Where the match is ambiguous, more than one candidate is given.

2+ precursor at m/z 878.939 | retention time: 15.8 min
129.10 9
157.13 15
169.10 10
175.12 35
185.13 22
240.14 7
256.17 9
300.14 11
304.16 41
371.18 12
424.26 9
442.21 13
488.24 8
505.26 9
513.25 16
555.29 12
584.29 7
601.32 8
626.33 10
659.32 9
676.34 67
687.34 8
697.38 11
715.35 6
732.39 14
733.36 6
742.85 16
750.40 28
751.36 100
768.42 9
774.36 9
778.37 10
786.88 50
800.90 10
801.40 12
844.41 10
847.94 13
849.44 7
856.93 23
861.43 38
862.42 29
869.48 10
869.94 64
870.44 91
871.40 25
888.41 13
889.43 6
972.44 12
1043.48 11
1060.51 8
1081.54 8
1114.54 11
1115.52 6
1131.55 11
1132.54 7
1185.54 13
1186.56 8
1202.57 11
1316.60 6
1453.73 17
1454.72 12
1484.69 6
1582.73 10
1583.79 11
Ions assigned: 175.12 y1; 304.16 y2; 676.34 y5; 888.41 y7; 1060.51 y9; 1131.55 y10; 1202.57 y11; 751.36 y14(2+); 786.88 y15(2+); 185.13 b2; 256.17 b3; 424.26 b5; 555.29 b6; 626.33 b7; 697.38 b8; 768.42 b9; 1081.54 b12; 1453.73 b15; 1582.73 b16; 659.32 y5-NH3; 871.40 y7-NH3; 972.44 y8-NH3; 1043.48 y9-NH3; 1185.54 y11-NH3; 1316.60 y12-NH3; 1484.69 y14-NH3; 742.85 y14-NH3(2+); 778.37 y15-NH3(2+); 750.40 b9-H2O; 157.13 a2; 869.94 parent-H2O(2+); 169.10 AP internal; 240.14 APA internal; 300.14 PAM internal; 371.18 APAM internal; 442.21 PAMAA internal; 513.25 PAMAAA internal; 870.44 parent-H2O(2+) 13C
Candidate: AIAPAMAAATPDSREER
Probability correct: 0.99
Modified residues: none; Calculated monoisotopic mass: 1755.8574 Da; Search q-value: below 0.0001; Observed mass: 1755.863 Da; Order not fixed by the main ion series: A1-I2, P4-A5, P11-D12, S13-E15

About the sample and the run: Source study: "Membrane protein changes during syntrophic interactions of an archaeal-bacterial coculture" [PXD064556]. The study's record names Nitratidesulfovibrio vulgaris str. Hildenborough and Methanococcus maripaludis S2. Conditions of this sample: material: whole cells; medium: CCMA medium, anaerobic, 37 °C; time: stationary phase. Digestion was done with trypsin. The measurements used Orbitrap Exploris 480 as the mass spectrometer and HCD for fragmentation.